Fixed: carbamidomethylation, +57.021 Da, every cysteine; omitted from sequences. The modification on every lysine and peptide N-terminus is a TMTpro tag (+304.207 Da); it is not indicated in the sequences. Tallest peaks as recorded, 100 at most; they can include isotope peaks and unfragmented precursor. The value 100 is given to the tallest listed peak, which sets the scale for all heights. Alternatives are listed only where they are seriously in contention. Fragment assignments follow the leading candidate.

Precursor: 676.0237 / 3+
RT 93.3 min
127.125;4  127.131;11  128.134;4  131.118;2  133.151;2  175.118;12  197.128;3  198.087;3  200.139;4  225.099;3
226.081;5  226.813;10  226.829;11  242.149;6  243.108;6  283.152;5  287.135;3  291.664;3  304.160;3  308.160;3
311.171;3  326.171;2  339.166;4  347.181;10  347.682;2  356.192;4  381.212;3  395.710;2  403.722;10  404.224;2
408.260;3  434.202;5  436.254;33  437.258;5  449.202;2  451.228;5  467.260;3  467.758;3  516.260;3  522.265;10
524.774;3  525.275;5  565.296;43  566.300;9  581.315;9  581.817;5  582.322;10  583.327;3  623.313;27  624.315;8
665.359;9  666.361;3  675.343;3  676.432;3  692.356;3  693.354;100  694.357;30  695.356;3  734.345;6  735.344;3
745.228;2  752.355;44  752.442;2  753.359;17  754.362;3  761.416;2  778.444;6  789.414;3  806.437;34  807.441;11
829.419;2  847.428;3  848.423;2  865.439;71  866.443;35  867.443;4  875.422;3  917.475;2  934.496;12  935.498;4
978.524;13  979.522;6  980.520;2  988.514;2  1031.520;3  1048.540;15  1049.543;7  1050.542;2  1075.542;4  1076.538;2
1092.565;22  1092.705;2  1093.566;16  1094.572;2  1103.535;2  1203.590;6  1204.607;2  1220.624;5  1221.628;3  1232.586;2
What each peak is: 175.12 y1 +R, 304.16 y2 +E, 451.23 y3 +F, 522.27 y4 +A, 623.31 y5 +T, 752.36 y6 +E, 865.44 y7 +I, 978.52 y8 +I, 1092.57 y9 +N, 1220.62 y10 +Q, 436.25 b1 +M, 565.30 b2 +Q(+0.98), 693.35 b3 +Q, 806.44 b4 +L, 934.50 b5 +Q, 1048.54 b6 +N, 287.14 y2-NH3, 434.20 y3-NH3, 734.35 y6-H2O, 847.43 y7-H2O, 1075.54 y9-NH3, 1203.59 y10-NH3, 789.41 b4-NH3, 917.48 b5-NH3, 1031.52 b6-NH3, 408.26 a1, 665.36 a3, 778.44 a4, 242.15 int QL, 243.11 int QN, 356.19 int LQN, 449.20 int ETAF, 127.13 reporter, 127.13 reporter, 128.13 reporter, 133.15 reporter, 437.26 b1+i, 566.30 b2+i, 624.32 y5+i, 666.36 a3+i, 694.36 b3+i, 695.36 b3+2i, 735.34 y6-H2O+i, 753.36 y6+i, 754.36 y6+2i, 807.44 b4+i, 866.44 y7+i, 867.44 y7+2i, 935.50 b5+i, 979.52 y8+i, 980.52 y8+2i, 1049.54 b6+i, 1050.54 b6+2i, 1076.54 y9-NH3+i, 1093.57 y9+i, 1094.57 y9+2i, 1221.63 y10+i
Top hit: MQ(+0.98)QLQNIIETAFER
Match probability: 0.99
PTMs: deamidation on Q2
Elemental formula: C82[13C]7H145N21[15N]2O28S
Calculated monoisotopic mass: 2025.0526 Da
Precursor mass error: -1.6 ppm
Matched intensity: 81%
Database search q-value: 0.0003
Order taken from the database: none

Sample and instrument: Enzymatic digestion was performed using trypsin. What were the spectra measured on? Orbitrap Fusion Lumos.